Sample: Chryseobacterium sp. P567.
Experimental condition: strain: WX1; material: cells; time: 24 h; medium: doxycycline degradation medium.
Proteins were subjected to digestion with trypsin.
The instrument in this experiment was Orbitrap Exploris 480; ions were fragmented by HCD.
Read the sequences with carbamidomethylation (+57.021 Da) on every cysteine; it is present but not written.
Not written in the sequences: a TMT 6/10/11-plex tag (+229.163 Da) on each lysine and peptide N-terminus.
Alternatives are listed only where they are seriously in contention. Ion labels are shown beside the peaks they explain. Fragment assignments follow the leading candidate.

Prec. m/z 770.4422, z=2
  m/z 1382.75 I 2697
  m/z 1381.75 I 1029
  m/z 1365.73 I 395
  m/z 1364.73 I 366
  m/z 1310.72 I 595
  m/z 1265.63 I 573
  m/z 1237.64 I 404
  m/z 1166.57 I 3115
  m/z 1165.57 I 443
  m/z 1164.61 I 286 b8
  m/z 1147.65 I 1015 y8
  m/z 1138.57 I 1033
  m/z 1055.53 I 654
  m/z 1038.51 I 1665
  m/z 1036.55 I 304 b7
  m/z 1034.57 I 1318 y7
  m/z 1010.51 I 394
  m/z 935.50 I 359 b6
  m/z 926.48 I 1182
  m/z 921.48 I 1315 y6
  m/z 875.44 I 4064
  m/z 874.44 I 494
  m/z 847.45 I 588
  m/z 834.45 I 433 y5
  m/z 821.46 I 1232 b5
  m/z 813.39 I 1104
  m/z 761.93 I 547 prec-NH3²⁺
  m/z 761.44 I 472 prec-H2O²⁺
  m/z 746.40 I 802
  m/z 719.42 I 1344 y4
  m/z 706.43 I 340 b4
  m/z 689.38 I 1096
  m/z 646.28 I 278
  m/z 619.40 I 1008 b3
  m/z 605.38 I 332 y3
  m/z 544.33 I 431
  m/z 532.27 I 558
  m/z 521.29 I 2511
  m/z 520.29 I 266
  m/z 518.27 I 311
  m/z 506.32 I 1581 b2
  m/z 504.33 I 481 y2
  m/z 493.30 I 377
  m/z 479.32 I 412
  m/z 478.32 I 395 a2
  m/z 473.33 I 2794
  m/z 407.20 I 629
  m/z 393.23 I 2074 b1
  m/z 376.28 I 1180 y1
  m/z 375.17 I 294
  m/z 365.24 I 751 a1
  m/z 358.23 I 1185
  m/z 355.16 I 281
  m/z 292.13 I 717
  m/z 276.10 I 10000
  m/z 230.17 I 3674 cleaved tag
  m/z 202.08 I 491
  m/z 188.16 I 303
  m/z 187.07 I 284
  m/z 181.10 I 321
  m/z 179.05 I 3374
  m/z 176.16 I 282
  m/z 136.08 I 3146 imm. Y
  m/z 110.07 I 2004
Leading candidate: YILSDNTQK (99%)
PTMs: only the fixed ones
Matched intensity: 32%
Cleavages seen: 8 of 8
Precursor neutral mass: 1538.870 Da
Order not fixed by the main ion series: none